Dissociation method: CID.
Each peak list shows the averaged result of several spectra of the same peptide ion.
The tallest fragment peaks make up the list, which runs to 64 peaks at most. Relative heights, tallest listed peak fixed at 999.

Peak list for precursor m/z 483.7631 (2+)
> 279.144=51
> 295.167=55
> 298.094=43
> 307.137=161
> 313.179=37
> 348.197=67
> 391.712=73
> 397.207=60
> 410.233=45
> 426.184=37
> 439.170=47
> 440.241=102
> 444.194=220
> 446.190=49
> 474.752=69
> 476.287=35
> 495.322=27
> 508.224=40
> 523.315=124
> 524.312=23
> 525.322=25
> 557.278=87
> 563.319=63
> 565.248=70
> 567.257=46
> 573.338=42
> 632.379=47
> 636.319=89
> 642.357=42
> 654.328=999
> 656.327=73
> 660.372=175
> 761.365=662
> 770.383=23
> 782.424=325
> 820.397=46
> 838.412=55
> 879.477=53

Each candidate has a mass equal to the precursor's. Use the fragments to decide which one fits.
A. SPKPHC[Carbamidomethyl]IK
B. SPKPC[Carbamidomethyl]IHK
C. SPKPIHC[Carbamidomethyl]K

SPKPIHC[Carbamidomethyl]K, candidate C.

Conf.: almost certain
Fragment assignments:
* 654.328 = y(5)
* 782.424 = y(6)
* 444.194 = y(3)
* 660.372 = b(6)
* 307.137 = y(2)
* 523.315 = b(5)
* 440.241 = y(7)²⁺
* 557.278 = y(4)
* 391.712 = y(6)²⁺
* 474.752 = parent-H2O²⁺
* 348.197 = int. PIH
* 295.167 = b(3)-H2O
* 879.477 = y(7)
* 279.144 = y(4)²⁺
* 632.379 = a(6)
* 820.397 = b(7)
* 410.233 = b(4)
* 298.094 = int. HC[Carbamidomethyl]
* 573.338 = int. PKPIH
* 642.357 = b(6)-H2O
* 508.224 = int. PIHC[Carbamidomethyl]
* 313.179 = b(3)
* 426.184 = y(3)-H2O
* 476.287 = int. KPIH
* 495.322 = a(5)
* 524.312 = b(5) 13C